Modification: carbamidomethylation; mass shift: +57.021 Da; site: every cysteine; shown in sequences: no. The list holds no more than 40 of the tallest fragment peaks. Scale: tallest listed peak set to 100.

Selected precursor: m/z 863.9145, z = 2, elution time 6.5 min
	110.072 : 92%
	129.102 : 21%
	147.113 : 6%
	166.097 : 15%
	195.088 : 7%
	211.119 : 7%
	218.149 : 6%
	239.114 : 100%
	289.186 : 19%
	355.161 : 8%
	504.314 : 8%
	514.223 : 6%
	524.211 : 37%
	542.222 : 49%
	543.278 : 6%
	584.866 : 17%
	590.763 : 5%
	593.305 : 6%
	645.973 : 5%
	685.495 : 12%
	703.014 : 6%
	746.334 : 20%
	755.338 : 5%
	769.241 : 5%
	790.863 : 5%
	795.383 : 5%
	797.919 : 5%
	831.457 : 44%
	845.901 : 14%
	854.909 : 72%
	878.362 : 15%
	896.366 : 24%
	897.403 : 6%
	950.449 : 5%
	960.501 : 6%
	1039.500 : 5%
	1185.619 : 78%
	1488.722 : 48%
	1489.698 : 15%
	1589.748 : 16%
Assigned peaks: 110.072 = imm(H), 129.102 = y1-H2O, 147.113 = y1, 211.119 = a2, 218.149 = y2, 239.114 = b2, 289.186 = y3, 355.161 = int. EPQ, 504.314 = y5, 514.223 = a5, 524.211 = b5-H2O, 542.222 = b5, 543.278 = int. PTESK, 593.305 = y11++, 746.334 = b14-H2O++, 755.338 = b14++, 790.863 = b15++, 795.383 = y15++, 831.457 = y8, 854.909 = parent-H2O++, 878.362 = b8-H2O, 896.366 = b8, 960.501 = y9, 1185.619 = y11, 1488.722 = y14, 1589.748 = y15
Suggested sequence: HTSSEPQEPTESKAAK
Posterior probability: 0.99
Other possibilities: none close
Elemental formula: C71H115N21O29
Theoretical neutral mass: 1725.8170 Da
Mass error: -1.5 ppm
Matched intensity: 85%
Cleavages seen: 9 of 15
Source protein: Actin-like protein 7A (ACTL7A, Q9Y615)
Residues: 46-61
Measured neutral mass: 1725.814 Da
Order taken from the database: S3-E5, P6-Q7, P9-E11, S12-K13

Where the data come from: This one is from Homo sapiens. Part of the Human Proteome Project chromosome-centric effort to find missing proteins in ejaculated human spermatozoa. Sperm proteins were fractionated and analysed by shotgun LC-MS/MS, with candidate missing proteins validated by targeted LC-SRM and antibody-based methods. Recorded for this sample: material: ejaculated spermatozoa. Digested with trypsin. How were the ions fragmented? By HCD.